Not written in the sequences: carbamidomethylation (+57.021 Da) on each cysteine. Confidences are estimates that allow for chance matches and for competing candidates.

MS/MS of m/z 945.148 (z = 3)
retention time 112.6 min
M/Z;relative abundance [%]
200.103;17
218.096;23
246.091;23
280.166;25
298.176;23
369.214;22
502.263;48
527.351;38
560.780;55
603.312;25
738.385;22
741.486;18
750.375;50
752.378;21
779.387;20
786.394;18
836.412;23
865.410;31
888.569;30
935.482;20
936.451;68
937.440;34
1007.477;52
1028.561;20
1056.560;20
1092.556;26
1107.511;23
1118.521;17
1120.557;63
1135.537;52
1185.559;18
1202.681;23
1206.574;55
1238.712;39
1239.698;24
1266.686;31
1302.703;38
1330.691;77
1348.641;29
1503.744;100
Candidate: RLQM[+15.9949]AYGVNAPIPSLAQAADFTPTER
Match probability: 99%
Alternative assignments: nothing close
PTMs: oxidation on M4
Monoisotopic mass: 2832.4229 Da
Share of listed intensity explained: 70%
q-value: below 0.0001
Source protein: Luciferase-like monooxygenase (Rmet_2888, Q1LJB5)
Residues the ladder does not order: R1-Y6, N9-A10, P11-I12, P13-L15, P23-R26
Ion assignments: internal AQ = 200.103; internal IPS-H2O = 280.166; internal IPS = 298.176; internal PSLA = 369.214; y4+ = 502.263; b10++ = 560.780; y5+ = 603.312; y6+ = 750.375; y14++ = 752.378; b6+ = 779.387; b7+ = 836.412; y7+ = 865.410; b8+ = 935.482; y8+ = 936.451; y9+ = 1007.477; b10-CH4SO+ = 1056.560; a10+ = 1092.556; y10-NH3+ = 1118.521; b10+ = 1120.557; y10+ = 1135.537; y11+ = 1206.574; a12+ = 1302.703; b12+ = 1330.691; y14+ = 1503.744

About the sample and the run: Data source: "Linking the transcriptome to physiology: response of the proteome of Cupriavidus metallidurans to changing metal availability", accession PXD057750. The sample analysed here came from Cupriavidus metallidurans CH34. Sample conditions: medium: Tris-buffered mineral salt medium with sodium gluconate. The enzyme used for digestion was trypsin. MS2 spectra: HCD, acquired on Orbitrap Exploris 480.